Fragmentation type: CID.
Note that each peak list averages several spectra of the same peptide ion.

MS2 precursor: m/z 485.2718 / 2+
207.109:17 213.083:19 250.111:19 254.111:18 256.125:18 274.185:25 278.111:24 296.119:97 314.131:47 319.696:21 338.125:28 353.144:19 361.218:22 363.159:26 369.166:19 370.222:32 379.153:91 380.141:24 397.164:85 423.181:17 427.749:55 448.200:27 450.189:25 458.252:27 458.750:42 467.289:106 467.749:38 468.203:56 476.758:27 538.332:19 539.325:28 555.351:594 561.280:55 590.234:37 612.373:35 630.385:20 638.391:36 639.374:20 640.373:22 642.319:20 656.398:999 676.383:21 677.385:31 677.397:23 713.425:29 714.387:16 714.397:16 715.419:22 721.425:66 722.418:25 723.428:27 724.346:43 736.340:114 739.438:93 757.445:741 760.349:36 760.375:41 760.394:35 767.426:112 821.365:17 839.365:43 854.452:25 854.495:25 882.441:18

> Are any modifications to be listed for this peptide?
No reportable modification.

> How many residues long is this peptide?
9 residues long.

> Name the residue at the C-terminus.
Arginine (R)

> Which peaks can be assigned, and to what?
y2 +VR at 274.185; y5 +API at 555.351; y6 +T at 656.398; y7 +T at 757.445; y8 +P at 854.495; y8^2+ at 427.749; b2 +DP at 213.083; b3 +T at 314.131; y4-NH3 at 467.289; y5-NH3 at 538.332; y6-H2O at 638.391; y6-NH3 at 639.374; y6-H2O^2+ at 319.696; y7-H2O at 739.438; y7-H2O^2+ at 370.222; b3-H2O at 296.119; b4-H2O at 397.164; b5-H2O at 468.203; precursor-NH3^2+ at 476.758

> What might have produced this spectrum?
DPTTAPIVR [very high]

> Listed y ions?
y2, y5, y6, y7 and y8.

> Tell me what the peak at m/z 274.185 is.
mz=274.185; ion=y2; description=the last 2 residues (VR), charge 1+

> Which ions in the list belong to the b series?
b2 and b3.

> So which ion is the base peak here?
m/z 656.398 represents y6, namely the last 6 residues (TAPIVR), charge 1+.